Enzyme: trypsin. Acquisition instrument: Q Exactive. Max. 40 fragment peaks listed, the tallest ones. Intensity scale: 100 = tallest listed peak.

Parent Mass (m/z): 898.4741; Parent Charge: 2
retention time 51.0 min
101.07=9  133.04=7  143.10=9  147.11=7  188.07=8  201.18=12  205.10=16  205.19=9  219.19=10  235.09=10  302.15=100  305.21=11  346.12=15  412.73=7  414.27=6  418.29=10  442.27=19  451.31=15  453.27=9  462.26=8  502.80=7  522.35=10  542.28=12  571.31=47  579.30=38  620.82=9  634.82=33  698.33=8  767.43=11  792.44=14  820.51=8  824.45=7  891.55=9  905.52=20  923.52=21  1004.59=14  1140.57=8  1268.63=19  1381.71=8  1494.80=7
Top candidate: (itraq8)-HEPVGVC(cam)GQIIPW
Confidence in the match: firm
Close rivals: none
Monoisotopic mass: 1794.9394 Da
Cleavages seen: 11 of 12
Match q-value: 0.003
Measured neutral mass: 1794.934 Da
Stretches of unproven order: P3-V4
Fragment ions: 302.15 (y2), 571.31 (b2), 634.82 (b9++), 923.52 (b6), 905.52 (b6-H2O), 442.27 (b1), 1268.63 (b9), 205.10 (y1), 346.12 (internal-C(cam)GQ), 542.28 (b7++), 305.21 (intact tag), 767.43 (b4), 101.07 (imm. Q), 453.27 (b6-H2O++), 462.26 (b6++), 1381.71 (b10), 1140.57 (b8), 824.45 (b5), 133.04 (imm. C(cam)), 1494.80 (b11), 414.27 (a1)